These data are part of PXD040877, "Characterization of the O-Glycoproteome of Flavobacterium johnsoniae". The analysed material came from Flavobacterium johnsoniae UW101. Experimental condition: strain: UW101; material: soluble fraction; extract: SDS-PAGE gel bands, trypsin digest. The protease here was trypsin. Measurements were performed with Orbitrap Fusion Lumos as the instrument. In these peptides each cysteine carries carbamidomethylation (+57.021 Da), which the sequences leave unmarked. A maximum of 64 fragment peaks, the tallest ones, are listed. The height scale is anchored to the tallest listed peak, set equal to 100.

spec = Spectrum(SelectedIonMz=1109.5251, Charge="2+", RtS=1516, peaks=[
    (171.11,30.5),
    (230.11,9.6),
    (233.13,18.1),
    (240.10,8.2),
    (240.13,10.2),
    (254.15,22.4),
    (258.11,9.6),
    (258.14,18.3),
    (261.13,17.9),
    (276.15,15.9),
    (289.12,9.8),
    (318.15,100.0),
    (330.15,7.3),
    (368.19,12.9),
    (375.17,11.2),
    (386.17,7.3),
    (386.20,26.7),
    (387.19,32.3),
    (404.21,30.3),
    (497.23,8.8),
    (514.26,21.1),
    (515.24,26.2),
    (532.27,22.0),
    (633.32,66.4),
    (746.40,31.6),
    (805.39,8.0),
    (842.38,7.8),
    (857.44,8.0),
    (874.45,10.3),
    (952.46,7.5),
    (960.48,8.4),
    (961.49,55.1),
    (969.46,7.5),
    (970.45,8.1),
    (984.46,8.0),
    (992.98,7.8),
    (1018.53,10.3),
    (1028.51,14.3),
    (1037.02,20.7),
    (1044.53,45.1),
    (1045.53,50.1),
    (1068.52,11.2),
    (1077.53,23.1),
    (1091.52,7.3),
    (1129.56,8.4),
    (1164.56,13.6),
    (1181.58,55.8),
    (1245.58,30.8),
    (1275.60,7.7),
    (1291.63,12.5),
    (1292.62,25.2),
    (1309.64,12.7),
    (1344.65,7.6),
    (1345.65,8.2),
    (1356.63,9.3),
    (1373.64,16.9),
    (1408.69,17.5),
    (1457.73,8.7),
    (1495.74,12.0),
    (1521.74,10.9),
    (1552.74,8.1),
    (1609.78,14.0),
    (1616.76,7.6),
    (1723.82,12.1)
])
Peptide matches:
1) GIM(ox)LNGGSVQHM(ox)SQLTQQEK, very strong, 99%
Elemental formula: C90H152N28O33S2
Calculated monoisotopic mass: 2217.0518 Da
Mass error: -7.3 ppm
Bond coverage: 12 of 19
Protein: Ribonucleoside-diphosphate reductase, alpha chain (Fjoh_4065, A5FCJ4)
Protein positions: 463-482
Organism: Flavobacterium johnsoniae
Precursor neutral mass: 2217.036 Da
Order taken from the database: G1-I2, L4-G6, G7-V9, H11-M12, E19-K20
Marked peaks:
171.11	b2
230.11	internal-TQ
233.13	internal-IM(ox)-CO
240.10	internal-QE-H2O
254.15	b3-CH4SO
258.11	internal-QE
258.14	y2-H2O
261.13	internal-IM(ox)
276.15	y2
318.15	b3
375.17	internal-M(ox)LN
386.17	internal-QQE
386.20	y3-H2O
387.19	y3-NH3
404.21	y3
514.26	y4-H2O
515.24	y4-NH3
532.27	y4
633.32	y5
746.40	y6
857.44	y7-NH3
874.45	y7
961.49	y8
1044.53	y9-CH4SO
1045.53	y9-CH4SO M+1
1077.53	parent-CH4SO 2+
1181.58	y10-CH4SO
1245.58	y10
1309.64	y11-CH4SO
1373.64	y11
1495.74	y13-CH4SO
1521.74	b15-CH4SO
1609.78	y15-CH4SO
1616.76	y14
1723.82	y16-CH4SO